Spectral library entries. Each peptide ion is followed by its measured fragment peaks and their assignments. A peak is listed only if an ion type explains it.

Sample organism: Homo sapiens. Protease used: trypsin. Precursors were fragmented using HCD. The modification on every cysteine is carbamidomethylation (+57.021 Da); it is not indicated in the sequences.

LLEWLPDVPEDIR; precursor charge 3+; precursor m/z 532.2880
158.092	16	y1-17
159.092	42	immonium W
175.119	83	y1
185.092	18	int(PD-28)
199.108	38	int(PE-28)
199.180	185	a2
213.087	249	int(PD)
227.102	35	int(PE)
227.175	145	b2
243.133	27	int(LE)
271.176	16	y2-17
272.175	58	int(WL-28)
288.135	31	int(EW-28)
288.203	703	y2
298.118	39	int(EW-18)
300.171	73	int(WL)
312.155	87	int(PDV)
315.166	547	y5^2
316.128	83	int(EW)
326.171	40	int(LPD)
342.130	122	int(PED)
356.219	107	b3
403.230	107	y3
411.202	54	int(LEW-18)
425.237	32	int(LPDV)
429.213	150	int(LEW)
470.742	30	y8^2
512.250	20	int(WLPD)
524.286	27	b4-18
542.297	213	b4
611.310	12	y5-18
612.293	31	y5-17
627.386	96	a5
629.325	999	y5
637.370	16	b5-18
655.380	192	b5
728.392	93	y6
843.418	55	y7
867.457	27	b7
940.472	109	y8
966.533	18	b8
Probability: 99%

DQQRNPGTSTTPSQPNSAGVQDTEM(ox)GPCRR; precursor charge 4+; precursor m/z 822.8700
101.072	221	immonium Q
175.119	208	y1
216.098	47	a2
244.093	145	b2
256.129	92	int(PGT)
295.141	233	int(PSQ-18)
313.151	180	int(PSQ)
390.176	53	b7-17^2
398.688	89	b7^2
440.702	51	b8-17^2
449.214	212	b8^2
479.730	54	y8-64^2
483.722	50	b9-18^2
511.734	179	y8^2
528.253	165	b4
534.247	81	b10-18^2
584.770	204	b11-18^2
642.295	468	b5
679.319	45	y12-64^2
711.323	249	y12^2
758.352	98	y14-64^2
758.858	123	y14-64^2 iso1
790.360	169	y14^2
796.371	231	b7
815.372	100	y15-64^2
847.376	139	y15^2
855.391	104	b16^2
863.900	990	y16-64^2
879.400	108	b8-18
886.897	46	y16-18^2
887.390	127	y16-17^2
895.900	999	y16^2
951.415	119	y17-17^2
958.450	226	y8-64
971.452	183	y18-64^2
984.450	174	b9
1003.443	50	y18^2
1019.974	871	y19-64^2
1022.443	130	y8
1042.961	48	y19-18^2
1043.473	149	y19-17^2
1051.977	564	y19^2
1067.494	103	b10-18
1085.495	49	b10
1158.545	170	a11
1186.543	194	b11
Probability: 99%

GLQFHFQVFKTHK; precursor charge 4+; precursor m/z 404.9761
110.073	215	immonium H
120.082	451	immonium F
129.104	256	y1-18
130.087	109	y1-17
143.119	999	a2
147.114	120	y1
171.114	122	b2
239.115	97	int(TH)
248.142	21	int(QF-28)
257.143	23	int(FH-28)
266.164	84	y2-18
276.136	68	int(QF)
283.146	17	b5-18^2
284.174	69	y2
285.138	144	int(FH)
330.698	27	y5^2
367.211	80	y3-18
375.206	22	int(FQV)
385.221	194	y3
390.718	18	y12^4
391.223	30	y9^3
391.555	36	y9^3 iso1
413.196	35	int(QFH)
432.208	22	int(FHF)
435.257	24	y7-18^2
440.243	33	y10^3
495.308	31	y4-18
512.268	25	int(HFQV)
517.795	73	y8^2
522.278	19	int(FQVF)
560.267	78	int(QFHF)
577.323	35	y9-18^2
577.818	26	y9-17^2
586.329	141	y9^2
642.375	77	y5-18
660.387	181	y5
759.456	92	y6
870.497	28	y7-17
Probability: 99%

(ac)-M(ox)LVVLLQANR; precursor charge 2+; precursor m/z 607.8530
175.119	25	y1
239.140	99	b2-64
275.144	168	a2
285.128	275	b2-18
289.161	16	y2
303.139	160	b2
338.208	36	b3-64
360.201	49	y3
374.212	182	a3
384.198	46	b3-18
402.207	187	b3
483.264	11	b4-18
488.259	107	y4
501.276	61	b4
601.344	216	y5
714.428	376	y6
796.468	22	y7-17
813.496	999	y7
912.565	516	y8
1025.648	137	y9
Probability: 99%

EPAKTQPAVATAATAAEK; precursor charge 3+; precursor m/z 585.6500
129.104	193	y1-18
145.098	45	int(AT-28)
147.114	109	y1
155.082	46	int(AT-18)
169.099	125	int(PA)
171.113	38	int(AV)
173.094	204	int(AT)
200.140	115	int(AK)
209.094	44	b2-18
212.105	110	int(TQ-18)
226.121	57	int(QP)
230.115	117	int(TQ)
258.146	43	y2-18
276.157	50	y2
297.159	68	int(QPA)
319.172	116	b6-18^2
327.169	34	int(TQP)
347.196	123	y3
367.698	327	b7-18^2
398.207	54	int(TQPA)
403.216	342	b8-18^2
408.225	158	b4-18
417.226	52	y9^2
418.233	176	y4
452.752	117	b9-18^2
509.279	42	b5-18
519.285	216	y5
526.303	57	int(PAKTQ)
590.320	595	y6
637.337	999	b6-18
661.359	520	y7
744.395	55	y8-18
762.406	553	y8
805.428	552	b8-18
815.429	185	y9-18
833.442	692	y9
904.496	105	b9-18
914.498	137	y10-18
932.514	400	y10
975.534	114	b10-18
Probability: 99%